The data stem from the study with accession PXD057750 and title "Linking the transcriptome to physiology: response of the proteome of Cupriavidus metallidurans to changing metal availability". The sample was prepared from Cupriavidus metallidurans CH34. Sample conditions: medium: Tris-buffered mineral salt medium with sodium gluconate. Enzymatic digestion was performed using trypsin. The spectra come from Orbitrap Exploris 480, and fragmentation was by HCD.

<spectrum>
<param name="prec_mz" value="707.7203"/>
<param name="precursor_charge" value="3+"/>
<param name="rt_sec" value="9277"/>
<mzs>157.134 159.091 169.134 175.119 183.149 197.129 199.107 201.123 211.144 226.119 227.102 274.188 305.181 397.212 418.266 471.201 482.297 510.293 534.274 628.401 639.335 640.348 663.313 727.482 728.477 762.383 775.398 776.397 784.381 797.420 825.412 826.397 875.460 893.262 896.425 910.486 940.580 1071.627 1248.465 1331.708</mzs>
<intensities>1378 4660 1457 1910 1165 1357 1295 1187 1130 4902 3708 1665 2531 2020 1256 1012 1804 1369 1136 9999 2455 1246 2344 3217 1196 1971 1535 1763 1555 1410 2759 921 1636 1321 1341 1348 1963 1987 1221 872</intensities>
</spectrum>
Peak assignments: y3+ +SAK at 305.181 | y4+ +L at 418.266 | y6+ +PL at 628.401 | y9+ +NVV at 940.580 | y10+ +M at 1071.627 | b2+ +PE at 227.102 | b4+ +IG at 397.212 | b5+ +I at 510.293 | b6+ +E at 639.335 | b7+ +W at 825.412 | y2-NH3+ at 201.123 | y14-H2O++ at 797.420 | a2+ at 199.107 | a5+ at 482.297 | internal-VP-CO at 169.134 | internal-PL-CO at 183.149 | internal-VP at 197.129 | internal-PL at 211.144 | internal-PQ at 226.119 | internal-PQMN at 471.201 | immonium W at 159.091
Top hit: PEIGIEWPQMNVVPLLSAK, probability 99%
Precursor mass error: +2.4 ppm | Backbone bonds with an ion: 10 of 18 | Species: Cupriavidus metallidurans | Termini: one end was not made by the enzyme | Residues whose order the peaks leave open: P1-E2, I3-G4, P8-Q9, N11-V13, P14-L15, S17-K19